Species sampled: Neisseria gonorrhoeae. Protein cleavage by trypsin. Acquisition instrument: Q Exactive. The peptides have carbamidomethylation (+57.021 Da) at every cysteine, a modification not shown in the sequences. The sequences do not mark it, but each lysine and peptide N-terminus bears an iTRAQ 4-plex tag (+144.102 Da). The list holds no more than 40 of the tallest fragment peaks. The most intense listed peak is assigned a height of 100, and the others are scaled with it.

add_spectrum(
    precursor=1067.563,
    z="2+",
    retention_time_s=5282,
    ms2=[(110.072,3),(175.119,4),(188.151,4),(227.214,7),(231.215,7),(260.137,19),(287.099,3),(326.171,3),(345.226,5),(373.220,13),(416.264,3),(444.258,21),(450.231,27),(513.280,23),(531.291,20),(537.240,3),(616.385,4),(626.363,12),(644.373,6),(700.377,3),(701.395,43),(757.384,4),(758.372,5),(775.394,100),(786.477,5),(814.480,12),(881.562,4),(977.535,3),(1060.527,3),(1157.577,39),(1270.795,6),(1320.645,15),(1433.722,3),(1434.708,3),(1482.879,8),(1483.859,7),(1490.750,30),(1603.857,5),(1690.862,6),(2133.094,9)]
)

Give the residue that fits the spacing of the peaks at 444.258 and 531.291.
That is a gap of 87.033, so it matches serine (S) (residue mass 87.032).

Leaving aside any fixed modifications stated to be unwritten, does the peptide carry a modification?
No modifications to list.

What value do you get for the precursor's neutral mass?
2133.111 Da [(m/z − 1.00728) × 2].

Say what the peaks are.
- 175.119: y1
- 450.231: y4
- 775.394: y7
- 1060.527: y10
- 1157.577: y11
- 1320.645: y12
- 1433.722: y13
- 1490.750: y14
- 1690.862: y16
- 260.137: b1
- 373.220: b2
- 444.258: b3
- 531.291: b4
- 644.373: b5
- 701.395: b6
- 814.480: b7
- 977.535: b8
- 757.384: y7-18
- 758.372: y7-17
- 513.280: b4-18
- 626.363: b5-18
- 345.226: a2
- 416.264: a3
- 326.171: int DPL

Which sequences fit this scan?
DIASLGIYPAVDPLDSTSR
How sure: 99%